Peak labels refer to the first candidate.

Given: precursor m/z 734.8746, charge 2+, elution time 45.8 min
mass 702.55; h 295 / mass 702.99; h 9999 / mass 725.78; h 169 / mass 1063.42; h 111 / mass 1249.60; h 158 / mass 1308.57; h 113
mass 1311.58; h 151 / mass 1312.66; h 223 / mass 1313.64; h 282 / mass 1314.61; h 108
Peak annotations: none made
Best match: [TMTpro]-TAATM[Oxidation]AYYTR [possible, 60%]

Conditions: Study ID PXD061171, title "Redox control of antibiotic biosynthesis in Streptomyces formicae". The sample was prepared from Streptomyces formicae. Sample details: material: whole-cell biomass; medium: SFM agar; time: 5 days growth. Peptides were produced with trypsin as the protease. Mass spectrometer: Orbitrap Eclipse. Fragmentation method: CID. MS2 resolution: low (0.5 m/z tolerance).